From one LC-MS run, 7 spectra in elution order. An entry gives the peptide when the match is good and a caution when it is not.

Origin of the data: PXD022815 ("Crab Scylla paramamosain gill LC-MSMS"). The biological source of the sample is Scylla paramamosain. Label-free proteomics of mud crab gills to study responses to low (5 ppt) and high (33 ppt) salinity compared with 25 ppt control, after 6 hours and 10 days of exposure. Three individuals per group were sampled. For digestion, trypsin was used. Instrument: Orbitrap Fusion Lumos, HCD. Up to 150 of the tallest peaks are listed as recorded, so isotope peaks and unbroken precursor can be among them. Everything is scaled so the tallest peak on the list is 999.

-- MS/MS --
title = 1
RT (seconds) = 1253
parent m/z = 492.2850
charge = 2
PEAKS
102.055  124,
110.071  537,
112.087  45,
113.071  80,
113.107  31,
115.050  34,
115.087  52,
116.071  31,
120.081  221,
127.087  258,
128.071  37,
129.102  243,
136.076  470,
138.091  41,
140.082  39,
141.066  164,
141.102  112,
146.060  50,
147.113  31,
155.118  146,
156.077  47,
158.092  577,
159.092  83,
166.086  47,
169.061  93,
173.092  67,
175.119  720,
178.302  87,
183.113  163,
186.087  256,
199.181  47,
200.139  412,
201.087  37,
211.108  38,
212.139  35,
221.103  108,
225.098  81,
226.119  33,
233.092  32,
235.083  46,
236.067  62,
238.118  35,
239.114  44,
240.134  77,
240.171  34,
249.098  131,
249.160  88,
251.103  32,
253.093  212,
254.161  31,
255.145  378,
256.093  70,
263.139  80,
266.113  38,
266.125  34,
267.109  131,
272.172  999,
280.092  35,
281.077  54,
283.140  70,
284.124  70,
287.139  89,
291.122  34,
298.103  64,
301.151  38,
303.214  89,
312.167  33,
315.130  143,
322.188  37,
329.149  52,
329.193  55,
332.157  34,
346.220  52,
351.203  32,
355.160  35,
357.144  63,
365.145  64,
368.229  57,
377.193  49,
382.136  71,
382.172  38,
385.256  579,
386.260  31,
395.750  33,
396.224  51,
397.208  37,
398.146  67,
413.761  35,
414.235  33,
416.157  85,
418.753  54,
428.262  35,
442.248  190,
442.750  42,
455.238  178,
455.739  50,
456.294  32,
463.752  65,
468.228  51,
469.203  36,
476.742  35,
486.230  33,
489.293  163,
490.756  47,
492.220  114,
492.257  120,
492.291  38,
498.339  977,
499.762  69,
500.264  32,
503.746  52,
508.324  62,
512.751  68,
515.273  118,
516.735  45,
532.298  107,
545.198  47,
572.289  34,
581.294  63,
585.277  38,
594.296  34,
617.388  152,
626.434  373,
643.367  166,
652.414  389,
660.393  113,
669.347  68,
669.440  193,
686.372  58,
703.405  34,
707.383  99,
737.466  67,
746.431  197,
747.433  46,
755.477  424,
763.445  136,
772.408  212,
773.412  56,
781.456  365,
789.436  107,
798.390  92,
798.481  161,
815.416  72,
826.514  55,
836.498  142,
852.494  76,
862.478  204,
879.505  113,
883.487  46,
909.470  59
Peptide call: NAEK[Carbamyl]LIPR
ID confidence: 0.90
Formula: C42H74N14O13
Mass error: -0.5 ppm
Ion assignments: [(175.119, "y1"), (272.172, "y2"), (385.256, "y3"), (498.339, "y4"), (669.440, "y5"), (798.481, "y6"), (186.087, "b2"), (315.130, "b3"), (486.230, "b4"), (254.161, "y2-H2O"), (255.145, "y2-NH3"), (368.229, "y3-NH3"), (652.414, "y5-NH3"), (781.456, "y6-NH3"), (852.494, "y7-NH3"), (169.061, "b2-NH3"), (298.103, "b3-NH3"), (469.203, "b4-NH3"), (396.224, "b7-H2O^2"), (158.092, "a2"), (414.235, "int(EK[Carbamyl]L)"), (102.055, "immonium E"), (112.087, "immonium R-NH3"), (386.260, "y3+i")]

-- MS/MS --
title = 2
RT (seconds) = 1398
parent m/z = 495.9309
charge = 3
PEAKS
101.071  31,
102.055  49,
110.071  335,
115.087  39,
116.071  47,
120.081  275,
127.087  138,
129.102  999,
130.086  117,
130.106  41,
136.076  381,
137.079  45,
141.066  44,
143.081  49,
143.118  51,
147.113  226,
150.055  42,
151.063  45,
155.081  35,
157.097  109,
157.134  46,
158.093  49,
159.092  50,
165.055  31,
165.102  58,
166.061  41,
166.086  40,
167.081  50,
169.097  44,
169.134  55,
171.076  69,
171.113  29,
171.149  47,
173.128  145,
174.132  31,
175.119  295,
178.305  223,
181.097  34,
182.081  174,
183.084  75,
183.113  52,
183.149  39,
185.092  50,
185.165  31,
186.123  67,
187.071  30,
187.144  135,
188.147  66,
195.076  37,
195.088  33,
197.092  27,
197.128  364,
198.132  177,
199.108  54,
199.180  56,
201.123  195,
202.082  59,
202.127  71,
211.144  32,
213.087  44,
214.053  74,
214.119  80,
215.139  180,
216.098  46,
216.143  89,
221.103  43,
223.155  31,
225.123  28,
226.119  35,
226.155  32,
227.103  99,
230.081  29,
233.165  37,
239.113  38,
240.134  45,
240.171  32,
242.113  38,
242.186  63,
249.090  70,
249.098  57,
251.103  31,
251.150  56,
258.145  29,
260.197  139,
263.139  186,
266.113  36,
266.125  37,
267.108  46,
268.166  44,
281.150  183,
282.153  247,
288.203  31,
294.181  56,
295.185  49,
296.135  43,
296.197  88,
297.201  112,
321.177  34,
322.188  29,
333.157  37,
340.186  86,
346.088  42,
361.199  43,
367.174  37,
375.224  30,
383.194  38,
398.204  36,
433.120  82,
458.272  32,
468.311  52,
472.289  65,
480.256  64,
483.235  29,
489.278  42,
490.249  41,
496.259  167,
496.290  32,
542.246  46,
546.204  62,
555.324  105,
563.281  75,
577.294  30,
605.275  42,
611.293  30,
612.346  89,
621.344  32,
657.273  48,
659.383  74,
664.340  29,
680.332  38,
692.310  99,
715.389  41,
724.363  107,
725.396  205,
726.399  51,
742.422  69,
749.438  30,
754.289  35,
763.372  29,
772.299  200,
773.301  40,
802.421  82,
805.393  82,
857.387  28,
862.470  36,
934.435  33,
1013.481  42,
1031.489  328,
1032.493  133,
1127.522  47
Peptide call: VGGLKPELSDDDIK
ID confidence: 0.99
Formula: C64H108N16O24
Mass error: -0.9 ppm
Ion assignments: [(147.113, "y1"), (260.197, "y2"), (375.224, "y3"), (490.249, "y4"), (605.275, "y5"), (692.310, "y6"), (805.393, "y7"), (934.435, "y8"), (1031.489, "y9"), (157.097, "b2"), (214.119, "b3"), (130.086, "y1-NH3"), (242.186, "y2-H2O"), (1013.481, "y9-H2O"), (268.166, "b6-NH3^2"), (129.102, "a2"), (186.123, "a3"), (340.186, "int(PEL)"), (346.088, "int(DDD)"), (433.120, "int(SDDD)"), (542.246, "int(PELSD)"), (657.273, "int(PELSDD)"), (102.055, "immonium E"), (130.106, "a2+i"), (1032.493, "y9+i")]

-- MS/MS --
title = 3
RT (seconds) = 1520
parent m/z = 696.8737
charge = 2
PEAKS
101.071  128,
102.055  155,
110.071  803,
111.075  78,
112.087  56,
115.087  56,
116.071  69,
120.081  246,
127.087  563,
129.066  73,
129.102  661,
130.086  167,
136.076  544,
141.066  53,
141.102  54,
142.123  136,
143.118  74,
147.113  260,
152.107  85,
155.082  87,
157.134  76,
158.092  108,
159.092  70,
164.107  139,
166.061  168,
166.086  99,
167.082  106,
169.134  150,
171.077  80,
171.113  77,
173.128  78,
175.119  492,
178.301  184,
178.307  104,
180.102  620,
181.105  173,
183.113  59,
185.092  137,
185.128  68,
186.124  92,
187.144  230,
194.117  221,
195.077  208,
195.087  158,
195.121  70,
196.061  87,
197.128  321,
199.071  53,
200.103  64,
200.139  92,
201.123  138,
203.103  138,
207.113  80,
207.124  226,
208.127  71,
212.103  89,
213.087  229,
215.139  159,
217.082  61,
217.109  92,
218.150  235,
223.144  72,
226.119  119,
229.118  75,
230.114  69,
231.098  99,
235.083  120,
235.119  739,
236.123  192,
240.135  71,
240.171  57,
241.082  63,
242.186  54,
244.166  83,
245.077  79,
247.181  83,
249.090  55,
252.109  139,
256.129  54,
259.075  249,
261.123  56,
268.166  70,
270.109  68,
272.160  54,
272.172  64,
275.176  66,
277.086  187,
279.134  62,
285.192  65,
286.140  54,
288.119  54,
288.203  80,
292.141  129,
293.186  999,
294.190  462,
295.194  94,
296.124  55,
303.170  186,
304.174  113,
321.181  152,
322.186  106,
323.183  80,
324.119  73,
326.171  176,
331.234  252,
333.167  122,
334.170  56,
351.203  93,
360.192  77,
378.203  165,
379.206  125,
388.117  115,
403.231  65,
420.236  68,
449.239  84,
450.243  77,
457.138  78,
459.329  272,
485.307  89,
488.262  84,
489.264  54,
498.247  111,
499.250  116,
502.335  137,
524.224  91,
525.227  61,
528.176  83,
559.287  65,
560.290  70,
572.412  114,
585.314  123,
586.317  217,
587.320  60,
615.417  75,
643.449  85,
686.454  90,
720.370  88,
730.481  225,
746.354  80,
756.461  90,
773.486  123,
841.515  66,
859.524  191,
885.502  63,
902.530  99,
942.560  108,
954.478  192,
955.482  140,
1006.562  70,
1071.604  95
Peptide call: LTEM[Oxidation]ESAIK[Carbamyl]LAK
ID confidence: 0.90
Formula: C59H105N15O21S
Mass error: -0.1 ppm
Ion assignments: [(147.113, "y1"), (218.150, "y2"), (331.234, "y3"), (502.335, "y4"), (615.417, "y5"), (686.454, "y6"), (773.486, "y7"), (902.530, "y8"), (215.139, "b2"), (129.102, "y1-H2O"), (130.086, "y1-NH3"), (200.139, "y2-H2O"), (201.123, "y2-NH3"), (485.307, "y4-NH3"), (756.461, "y7-NH3"), (885.502, "y8-NH3"), (197.128, "b2-H2O"), (326.171, "b3-H2O"), (187.144, "a2"), (102.055, "immonium E")]

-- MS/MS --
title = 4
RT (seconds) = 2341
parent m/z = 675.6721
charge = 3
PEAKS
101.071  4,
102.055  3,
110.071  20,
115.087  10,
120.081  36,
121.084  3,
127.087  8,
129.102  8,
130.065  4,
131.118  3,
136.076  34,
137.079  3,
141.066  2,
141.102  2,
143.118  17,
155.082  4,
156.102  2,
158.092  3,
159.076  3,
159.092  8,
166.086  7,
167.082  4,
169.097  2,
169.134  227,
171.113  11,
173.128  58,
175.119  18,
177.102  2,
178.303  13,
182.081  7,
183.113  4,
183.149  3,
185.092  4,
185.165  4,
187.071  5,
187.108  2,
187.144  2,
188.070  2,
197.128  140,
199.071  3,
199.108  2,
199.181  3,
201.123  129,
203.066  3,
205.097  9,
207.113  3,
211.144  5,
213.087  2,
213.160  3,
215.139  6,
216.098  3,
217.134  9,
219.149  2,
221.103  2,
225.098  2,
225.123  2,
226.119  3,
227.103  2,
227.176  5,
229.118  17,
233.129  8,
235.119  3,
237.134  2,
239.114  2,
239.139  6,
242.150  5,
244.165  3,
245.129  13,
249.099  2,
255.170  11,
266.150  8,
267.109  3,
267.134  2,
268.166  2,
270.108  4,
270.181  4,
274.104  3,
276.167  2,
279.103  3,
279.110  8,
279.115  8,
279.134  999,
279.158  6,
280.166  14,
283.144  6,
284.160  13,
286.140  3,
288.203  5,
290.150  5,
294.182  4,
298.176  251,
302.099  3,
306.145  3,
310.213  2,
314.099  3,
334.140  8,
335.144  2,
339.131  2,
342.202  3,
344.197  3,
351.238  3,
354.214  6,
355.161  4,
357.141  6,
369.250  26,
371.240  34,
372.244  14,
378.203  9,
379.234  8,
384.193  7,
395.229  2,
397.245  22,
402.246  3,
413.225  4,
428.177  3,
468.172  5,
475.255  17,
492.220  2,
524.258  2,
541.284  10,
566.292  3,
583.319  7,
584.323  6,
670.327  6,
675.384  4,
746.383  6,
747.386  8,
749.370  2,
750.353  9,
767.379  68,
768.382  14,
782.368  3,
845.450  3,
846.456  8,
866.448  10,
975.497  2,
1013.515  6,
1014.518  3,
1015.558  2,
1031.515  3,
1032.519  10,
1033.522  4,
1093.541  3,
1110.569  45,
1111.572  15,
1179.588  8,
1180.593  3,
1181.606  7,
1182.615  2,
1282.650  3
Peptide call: DILQSDATAPFVPEQHTR
ID confidence: 0.90
Formula: C88H137N25O30
Mass error: -0.9 ppm
Ion assignments: [(175.119, "y1"), (276.167, "y2"), (413.225, "y3"), (541.284, "y4"), (670.327, "y5"), (767.379, "y6"), (384.193, "y6^2"), (866.448, "y7"), (1013.515, "y8"), (1110.569, "y9"), (1181.606, "y10"), (1282.650, "y11"), (229.118, "b2"), (342.202, "b3"), (158.092, "y1-NH3"), (524.258, "y4-NH3"), (749.370, "y6-H2O"), (750.353, "y6-NH3"), (1093.541, "y9-NH3"), (201.123, "a2"), (101.071, "immonium Q"), (102.055, "immonium E"), (110.071, "immonium H"), (120.081, "immonium F"), (121.084, "immonium F+i"), (768.382, "y6+i"), (1014.518, "y8+i"), (1111.572, "y9+i"), (1182.615, "y10+i")]

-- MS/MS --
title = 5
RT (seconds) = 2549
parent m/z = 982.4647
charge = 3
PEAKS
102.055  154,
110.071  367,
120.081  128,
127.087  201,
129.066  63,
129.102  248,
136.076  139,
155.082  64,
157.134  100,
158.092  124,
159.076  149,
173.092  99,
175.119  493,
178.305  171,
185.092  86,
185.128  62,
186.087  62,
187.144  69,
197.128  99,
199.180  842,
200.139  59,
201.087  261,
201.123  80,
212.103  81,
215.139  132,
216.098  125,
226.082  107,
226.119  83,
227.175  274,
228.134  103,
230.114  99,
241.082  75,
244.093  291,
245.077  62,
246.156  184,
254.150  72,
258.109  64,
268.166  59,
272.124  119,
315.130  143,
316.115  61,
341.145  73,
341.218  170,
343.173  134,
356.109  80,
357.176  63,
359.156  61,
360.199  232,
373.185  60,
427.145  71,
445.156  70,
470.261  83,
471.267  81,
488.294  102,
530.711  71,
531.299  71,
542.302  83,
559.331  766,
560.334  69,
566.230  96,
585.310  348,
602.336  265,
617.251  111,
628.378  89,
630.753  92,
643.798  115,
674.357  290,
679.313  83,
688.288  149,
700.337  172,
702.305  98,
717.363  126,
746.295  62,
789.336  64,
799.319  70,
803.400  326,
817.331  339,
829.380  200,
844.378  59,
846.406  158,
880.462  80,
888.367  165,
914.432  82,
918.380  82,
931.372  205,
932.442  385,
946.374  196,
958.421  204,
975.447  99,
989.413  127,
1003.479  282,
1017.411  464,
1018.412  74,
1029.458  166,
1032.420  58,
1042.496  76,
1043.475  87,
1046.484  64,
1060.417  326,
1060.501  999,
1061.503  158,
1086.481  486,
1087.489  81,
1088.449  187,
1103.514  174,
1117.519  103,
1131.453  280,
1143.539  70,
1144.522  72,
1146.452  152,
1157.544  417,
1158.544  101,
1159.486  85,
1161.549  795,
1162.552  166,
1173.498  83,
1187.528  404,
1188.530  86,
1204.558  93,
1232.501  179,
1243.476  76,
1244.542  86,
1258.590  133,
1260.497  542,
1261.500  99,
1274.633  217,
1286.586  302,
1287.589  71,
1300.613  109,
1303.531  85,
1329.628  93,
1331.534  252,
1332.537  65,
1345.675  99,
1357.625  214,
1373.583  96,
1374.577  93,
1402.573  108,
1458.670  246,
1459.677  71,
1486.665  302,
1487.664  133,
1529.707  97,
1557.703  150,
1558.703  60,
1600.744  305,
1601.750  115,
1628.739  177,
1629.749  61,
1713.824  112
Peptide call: no reliable match

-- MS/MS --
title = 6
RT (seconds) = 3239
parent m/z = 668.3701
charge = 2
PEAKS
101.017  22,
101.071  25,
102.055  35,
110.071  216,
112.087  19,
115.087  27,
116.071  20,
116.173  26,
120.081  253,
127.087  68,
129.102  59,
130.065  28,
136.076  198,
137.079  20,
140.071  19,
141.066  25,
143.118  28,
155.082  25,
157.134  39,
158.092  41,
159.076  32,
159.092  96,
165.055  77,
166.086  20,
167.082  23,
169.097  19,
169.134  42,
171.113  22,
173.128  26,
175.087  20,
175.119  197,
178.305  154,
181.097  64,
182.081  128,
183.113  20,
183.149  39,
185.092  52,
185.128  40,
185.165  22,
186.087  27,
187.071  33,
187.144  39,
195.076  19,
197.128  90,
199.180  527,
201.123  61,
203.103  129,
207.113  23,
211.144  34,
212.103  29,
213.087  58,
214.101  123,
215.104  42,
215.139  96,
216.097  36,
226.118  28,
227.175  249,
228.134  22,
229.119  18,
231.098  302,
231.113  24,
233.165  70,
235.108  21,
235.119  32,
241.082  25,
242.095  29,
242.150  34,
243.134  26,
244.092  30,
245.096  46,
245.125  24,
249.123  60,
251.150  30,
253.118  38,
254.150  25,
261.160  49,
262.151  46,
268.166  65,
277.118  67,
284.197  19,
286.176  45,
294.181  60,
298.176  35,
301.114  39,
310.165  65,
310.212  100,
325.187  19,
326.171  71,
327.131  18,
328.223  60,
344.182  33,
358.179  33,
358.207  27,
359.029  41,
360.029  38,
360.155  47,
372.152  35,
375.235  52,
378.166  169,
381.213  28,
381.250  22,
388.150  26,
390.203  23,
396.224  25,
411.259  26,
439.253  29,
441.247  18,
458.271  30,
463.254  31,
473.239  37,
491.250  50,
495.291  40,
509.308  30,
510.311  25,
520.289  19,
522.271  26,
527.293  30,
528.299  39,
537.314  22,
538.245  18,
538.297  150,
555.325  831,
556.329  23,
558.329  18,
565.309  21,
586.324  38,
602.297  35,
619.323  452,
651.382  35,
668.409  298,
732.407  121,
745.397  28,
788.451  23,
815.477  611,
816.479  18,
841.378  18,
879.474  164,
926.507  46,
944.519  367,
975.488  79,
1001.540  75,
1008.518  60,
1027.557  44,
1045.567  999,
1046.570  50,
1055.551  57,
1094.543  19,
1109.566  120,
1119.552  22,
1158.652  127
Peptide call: ILTEFLPM[Oxidation]LSR
ID confidence: 0.90
Other contenders: ILTEFLP[Oxidation]MLSR (prob. 0.05)
Localization is not certain.
Formula: C61H102N14O17S
Mass error: -0.9 ppm
Ion assignments, taking the likeliest candidate: [(175.119, "y1"), (262.151, "y2"), (375.235, "y3"), (522.271, "y4"), (619.323, "y5"), (310.165, "y5^2"), (732.407, "y6"), (879.474, "y7"), (1008.518, "y8"), (1109.566, "y9"), (227.175, "b2"), (328.223, "b3"), (158.092, "y1-NH3"), (245.125, "y2-NH3"), (358.207, "y3-NH3"), (458.271, "y4-CH4SO"), (555.325, "y5-CH4SO"), (602.297, "y5-NH3"), (668.409, "y6-CH4SO"), (815.477, "y7-CH4SO"), (944.519, "y8-CH4SO"), (1045.567, "y9-CH4SO"), (1158.652, "y10-CH4SO"), (310.212, "b3-H2O"), (439.253, "b4-H2O"), (586.324, "b5-H2O"), (199.180, "a2"), (326.171, "int(LTE-H2O)"), (344.182, "int(LTE)"), (358.179, "int(LPM[Oxidation])"), (360.155, "int(TEF-H2O)"), (378.166, "int(TEF)"), (390.203, "int(EFL)"), (491.250, "int(LTEF)"), (102.055, "immonium E"), (112.087, "immonium R-NH3"), (120.081, "immonium F"), (556.329, "y5-CH4SO+i"), (816.479, "y7-CH4SO+i"), (1046.570, "y9-CH4SO+i")]

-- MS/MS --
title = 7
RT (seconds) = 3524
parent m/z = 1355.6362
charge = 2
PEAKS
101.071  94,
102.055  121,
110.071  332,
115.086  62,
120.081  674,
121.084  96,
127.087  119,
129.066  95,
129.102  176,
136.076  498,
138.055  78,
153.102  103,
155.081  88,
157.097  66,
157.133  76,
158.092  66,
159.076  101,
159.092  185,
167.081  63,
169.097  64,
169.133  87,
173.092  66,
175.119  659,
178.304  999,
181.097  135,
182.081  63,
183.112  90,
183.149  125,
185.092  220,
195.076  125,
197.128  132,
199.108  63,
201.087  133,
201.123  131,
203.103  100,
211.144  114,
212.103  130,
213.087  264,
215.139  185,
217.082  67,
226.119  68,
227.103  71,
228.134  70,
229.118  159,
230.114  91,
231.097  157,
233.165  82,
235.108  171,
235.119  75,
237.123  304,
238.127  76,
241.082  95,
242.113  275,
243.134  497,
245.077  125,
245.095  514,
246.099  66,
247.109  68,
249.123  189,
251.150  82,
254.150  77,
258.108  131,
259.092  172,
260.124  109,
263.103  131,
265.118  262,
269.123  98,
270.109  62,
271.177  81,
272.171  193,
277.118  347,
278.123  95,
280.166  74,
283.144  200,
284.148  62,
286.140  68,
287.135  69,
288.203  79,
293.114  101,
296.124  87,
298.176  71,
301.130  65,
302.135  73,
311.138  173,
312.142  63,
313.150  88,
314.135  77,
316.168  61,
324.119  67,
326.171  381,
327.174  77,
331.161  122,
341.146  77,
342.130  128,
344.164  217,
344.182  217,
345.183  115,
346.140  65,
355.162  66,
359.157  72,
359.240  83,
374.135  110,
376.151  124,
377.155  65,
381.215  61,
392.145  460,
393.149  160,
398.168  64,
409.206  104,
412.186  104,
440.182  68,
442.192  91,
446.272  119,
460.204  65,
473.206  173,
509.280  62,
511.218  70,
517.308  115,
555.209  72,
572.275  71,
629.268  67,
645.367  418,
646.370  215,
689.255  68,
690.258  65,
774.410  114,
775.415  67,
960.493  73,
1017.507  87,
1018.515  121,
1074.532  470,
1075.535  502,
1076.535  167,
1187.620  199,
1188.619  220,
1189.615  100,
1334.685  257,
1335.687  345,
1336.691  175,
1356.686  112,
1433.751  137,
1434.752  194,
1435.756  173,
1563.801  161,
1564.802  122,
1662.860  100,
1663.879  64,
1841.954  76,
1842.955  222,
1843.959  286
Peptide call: TTGAEETDPM[Oxidation]VEVFIGGWEGAASAIR
ID confidence: 0.95
Formula: C117H180N30O42S
Mass error: -0.5 ppm
Ion assignments: [(175.119, "y1"), (288.203, "y2"), (359.240, "y3"), (446.272, "y4"), (517.308, "y5"), (645.367, "y7"), (774.410, "y8"), (960.493, "y9"), (1017.507, "y10"), (1074.532, "y11"), (1187.620, "y12"), (1334.685, "y13"), (1433.751, "y14"), (203.103, "b2"), (260.124, "b3"), (331.161, "b4"), (460.204, "b5"), (158.092, "y1-NH3"), (271.177, "y2-NH3"), (1841.954, "y18-CH4SO"), (185.092, "b2-H2O"), (242.113, "b3-H2O"), (313.150, "b4-H2O"), (442.192, "b5-H2O"), (212.103, "int(TGA-H2O)"), (228.134, "int(IGG)"), (230.114, "int(TGA)"), (258.108, "int(GAE)"), (287.135, "int(GAAS)"), (296.124, "int(TDP-H2O)"), (301.130, "int(GGW)"), (314.135, "int(TDP)"), (344.164, "int(PM[Oxidation]V)"), (359.157, "int(TGAE)"), (376.151, "int(M[Oxidation]VE)"), (473.206, "int(PM[Oxidation]VE)"), (572.275, "int(PM[Oxidation]VEV)"), (102.055, "immonium E"), (120.081, "immonium F"), (159.092, "immonium W"), (121.084, "immonium F+i"), (377.155, "int(M[Oxidation]VE)+i"), (646.370, "y7+i"), (775.415, "y8+i"), (1075.535, "y11+i"), (1076.535, "y11+2i"), (1188.619, "y12+i"), (1189.615, "y12+2i"), (1335.687, "y13+i"), (1336.691, "y13+2i"), (1434.752, "y14+i"), (1435.756, "y14+2i")]